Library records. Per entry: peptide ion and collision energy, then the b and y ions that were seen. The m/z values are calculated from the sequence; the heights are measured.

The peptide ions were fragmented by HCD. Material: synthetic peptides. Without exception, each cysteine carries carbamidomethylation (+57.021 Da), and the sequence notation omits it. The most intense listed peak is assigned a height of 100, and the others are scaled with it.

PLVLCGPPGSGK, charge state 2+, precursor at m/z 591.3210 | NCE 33
211.144 100 <b2>
872.429 65 <y9>
971.498 60 <y10>
759.345 58 <y8>
599.315 51 <y7>
310.213 49 <b3>
542.293 44 <y6>
1084.582 17 <y11>
445.241 15 <y5>
147.113 11 <y1>
204.134 7 <y2>
423.297 6 <b4>
291.166 4 <y3>
640.349 3 <b6>
348.188 3 <y4>
583.327 3 <b5>
380.176 2 <y8²⁺>
436.718 2 <y9²⁺>
978.508 1 <b10>
737.401 1 <b7>

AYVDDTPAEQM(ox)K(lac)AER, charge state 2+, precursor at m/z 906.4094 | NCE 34
1147.541 100 <y9>
235.108 94 <b2>
175.119 55 <y1>
574.274 31 <y9²⁺>
1248.589 21 <y10>
1050.488 20 <y8>
979.451 18 <y7>
1478.643 17 <y12>
850.409 17 <y6>
375.199 13 <y3>
1363.616 11 <y11>
575.315 9 <y4>
304.162 9 <y2>
334.176 8 <b3>
833.368 7 <b8>

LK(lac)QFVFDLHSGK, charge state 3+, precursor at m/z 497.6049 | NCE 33
803.405 100 <y7>
442.266 75 <b3>
314.207 70 <b2>
656.336 67 <y6>
291.166 53 <y3>
541.309 50 <y5>
428.225 45 <y4>
589.334 40 <b4>
902.473 28 <y8>
402.206 18 <y7²⁺>
1049.542 18 <y9>
204.134 15 <y2>
271.158 14 <y5²⁺>
147.113 11 <y1>
688.403 11 <b5>
214.616 11 <y4²⁺>

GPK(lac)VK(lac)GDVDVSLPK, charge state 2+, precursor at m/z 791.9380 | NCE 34
355.198 100 <b3>
244.166 50 <y2>
1129.610 37 <y10>
929.494 34 <y9>
1228.678 24 <y11>
454.266 19 <b4>
444.282 13 <y4>
654.382 8 <b5>
147.113 8 <y1>
543.350 8 <y5>
155.081 7 <b2>
757.445 6 <y7>
357.250 6 <y3>
1428.794 5 <y12>
658.377 4 <y6>
1040.526 4 <b9>
763.427 3 <y13²⁺>
826.430 3 <b7>
872.472 3 <y8>
925.499 1 <b8>
1139.594 1 <b10>
714.901 1 <y12²⁺>

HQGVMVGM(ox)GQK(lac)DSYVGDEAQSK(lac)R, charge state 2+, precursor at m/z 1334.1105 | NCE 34
266.125 100 <b2>
790.405 78 <y6>
422.215 62 <b4>
1311.618 60 <y11>
962.454 55 <y8>
661.363 32 <y5>
323.146 27 <b3>
175.119 26 <y1>
462.267 25 <y3>
1061.522 23 <y9>
652.324 18 <b6>
553.255 18 <b5>
1426.645 18 <y12>
1224.585 13 <y10>
590.326 12 <y4>
375.235 12 <y2>
1626.761 10 <y13>
905.432 8 <y7>
709.345 7 <b7>
1356.604 7 <b12>
856.380 7 <b8>
906.424 7 <y15²⁺>
1811.841 6 <y15>
1041.460 5 <b10>

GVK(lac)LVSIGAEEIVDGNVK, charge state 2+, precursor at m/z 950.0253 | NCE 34
357.213 100 <b3>
417.246 38 <y4>
1130.569 37 <y11>
470.297 20 <b4>
1330.685 18 <y13>
631.341 16 <y6>
532.273 15 <y5>
147.113 13 <y1>
1243.653 9 <y12>
1073.547 8 <y10>
744.425 8 <y7>
1542.837 7 <y15>
157.097 7 <b2>
873.468 7 <y8>
569.366 6 <b5>
1429.753 6 <y14>
578.316 5 <b11²⁺>
1002.510 4 <y9>
360.224 4 <y3>
246.181 3 <y2>

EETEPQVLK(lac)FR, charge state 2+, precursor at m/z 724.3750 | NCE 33
959.567 100 <y7>
480.287 22 <y7²⁺>
635.388 19 <y4>
734.456 18 <y5>
522.303 12 <y3>
1189.658 11 <y9>
259.092 10 <b2>
175.119 9 <y1>
862.515 8 <y6>
322.187 8 <y2>
1088.610 8 <y8>
360.140 4 <b3>
489.183 1 <b4>